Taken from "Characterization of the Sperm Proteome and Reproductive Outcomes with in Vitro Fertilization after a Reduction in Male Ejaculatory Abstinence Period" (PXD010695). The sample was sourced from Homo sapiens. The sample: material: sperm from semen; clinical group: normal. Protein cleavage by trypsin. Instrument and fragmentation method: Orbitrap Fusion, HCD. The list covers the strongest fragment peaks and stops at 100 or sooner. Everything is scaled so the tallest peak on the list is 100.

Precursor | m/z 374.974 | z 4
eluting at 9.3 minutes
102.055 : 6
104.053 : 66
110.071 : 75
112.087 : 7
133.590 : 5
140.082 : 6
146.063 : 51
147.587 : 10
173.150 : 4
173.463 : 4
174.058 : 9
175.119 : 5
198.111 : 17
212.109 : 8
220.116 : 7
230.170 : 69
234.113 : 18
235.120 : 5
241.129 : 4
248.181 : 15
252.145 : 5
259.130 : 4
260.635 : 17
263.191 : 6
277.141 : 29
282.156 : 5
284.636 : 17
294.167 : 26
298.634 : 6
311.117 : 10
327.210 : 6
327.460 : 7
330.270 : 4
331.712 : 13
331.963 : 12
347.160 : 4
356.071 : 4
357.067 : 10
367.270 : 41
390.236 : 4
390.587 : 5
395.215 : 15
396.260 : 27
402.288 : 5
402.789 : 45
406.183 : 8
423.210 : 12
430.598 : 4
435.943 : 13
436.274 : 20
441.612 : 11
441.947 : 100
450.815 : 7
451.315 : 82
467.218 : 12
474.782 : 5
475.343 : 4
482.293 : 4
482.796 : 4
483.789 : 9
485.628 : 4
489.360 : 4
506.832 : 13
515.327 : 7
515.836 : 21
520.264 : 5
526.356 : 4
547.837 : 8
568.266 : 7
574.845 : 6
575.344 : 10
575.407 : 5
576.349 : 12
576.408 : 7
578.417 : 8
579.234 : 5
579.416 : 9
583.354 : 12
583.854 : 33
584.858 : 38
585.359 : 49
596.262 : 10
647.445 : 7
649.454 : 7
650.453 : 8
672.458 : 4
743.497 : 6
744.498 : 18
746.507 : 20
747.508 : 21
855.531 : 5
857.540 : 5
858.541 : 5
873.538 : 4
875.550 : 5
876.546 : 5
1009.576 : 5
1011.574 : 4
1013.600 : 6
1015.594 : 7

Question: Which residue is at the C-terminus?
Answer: Lysine, written K.

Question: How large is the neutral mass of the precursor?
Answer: From (m/z − 1.00728) × 4 we get 1495.867 Da.

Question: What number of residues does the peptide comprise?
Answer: 8 residues long.

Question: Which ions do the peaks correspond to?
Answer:
102.06  Imm-E
104.05  Imm-M
110.07  Imm-H
112.09  Imm-R-NH3
146.06  a1
174.06  b1
230.17  cleaved tag
234.11  b3²⁺
294.17  internal HR
298.63  b4²⁺
311.12  b2
331.71  y7⁴⁺
331.96  y7⁴⁺+i
347.16  b5²⁺
367.27  y2²⁺
396.26  y6³⁺
402.79  y3²⁺
423.21  internal HRE
441.95  y7³⁺
451.32  y4²⁺
467.22  b3
506.83  y5-H2O²⁺
515.84  y5²⁺
520.26  internal HREP
526.36  internal PAK(tmt)
568.27  a4
579.23  b4-NH3
596.26  b4

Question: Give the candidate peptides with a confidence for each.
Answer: (ac)-MHREPAK(tmt)K(tmt)
Match confidence: high, 99%